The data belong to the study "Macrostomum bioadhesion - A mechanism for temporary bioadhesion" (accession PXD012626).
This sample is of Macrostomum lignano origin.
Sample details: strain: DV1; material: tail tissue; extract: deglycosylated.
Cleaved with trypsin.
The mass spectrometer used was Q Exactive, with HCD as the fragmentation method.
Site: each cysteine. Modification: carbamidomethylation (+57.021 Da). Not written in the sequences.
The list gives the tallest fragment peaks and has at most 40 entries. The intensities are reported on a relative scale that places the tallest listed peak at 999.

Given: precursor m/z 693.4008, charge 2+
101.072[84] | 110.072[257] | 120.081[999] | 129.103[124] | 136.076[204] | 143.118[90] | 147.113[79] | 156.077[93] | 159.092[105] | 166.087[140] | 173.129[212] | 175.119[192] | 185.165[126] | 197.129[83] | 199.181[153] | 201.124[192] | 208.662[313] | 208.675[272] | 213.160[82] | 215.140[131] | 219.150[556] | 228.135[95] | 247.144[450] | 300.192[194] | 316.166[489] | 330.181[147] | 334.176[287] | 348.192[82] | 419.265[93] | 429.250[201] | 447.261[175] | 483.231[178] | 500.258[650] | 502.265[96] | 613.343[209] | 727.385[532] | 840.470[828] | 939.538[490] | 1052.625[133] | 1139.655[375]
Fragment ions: 175.119 y1 +R, 500.258 y4 +PNN, 613.343 y5 +L, 727.385 y6 +N, 840.470 y7 +I, 939.538 y8 +V, 1052.625 y9 +L, 1139.655 y10 +S, 247.144 b2 +VF, 334.176 b3 +S, 447.261 b4 +L, 483.231 y4-NH3, 316.166 b3-H2O, 429.250 b4-H2O, 219.150 a2, 419.265 a4, 173.129 internal SL-CO, 185.165 internal LV-CO, 201.124 internal SL, 213.160 internal LV, 228.135 internal IN, 300.192 internal SLV, 330.181 internal FSL-H2O, 348.192 internal FSL, 120.081 immonium F
Putative peptide: VFSLVINLPNNR (confidence 99%)
Mods: none | Mass error: +3.1 ppm | Intensity explained: 78% | Bonds covered: 8 of 11 | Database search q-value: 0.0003 | Observed mass: 1384.787 Da